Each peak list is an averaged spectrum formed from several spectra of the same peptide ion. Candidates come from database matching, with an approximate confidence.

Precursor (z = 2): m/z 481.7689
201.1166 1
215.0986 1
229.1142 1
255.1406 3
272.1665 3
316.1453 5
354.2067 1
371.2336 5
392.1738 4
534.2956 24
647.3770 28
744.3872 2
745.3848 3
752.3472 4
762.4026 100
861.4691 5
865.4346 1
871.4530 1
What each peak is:
272.17: y2
371.23: y3
534.30: y4
647.38: y5
762.40: y6
861.47: y7
316.15: b3
255.14: y2-NH3
354.21: y3-NH3
744.39: y6-H2O
201.12: internal DL-CO
215.10: internal VD
229.11: internal DL
392.17: internal DLY
Call: TVDLYVPR (near certain, 99%)
Mods: none; Chemical formula: C44H71N11O13; Bonds covered: 6 of 7; Protein's organism: Zea mays

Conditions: Sample organism: Zea mays. MS/MS fragmentation: CID.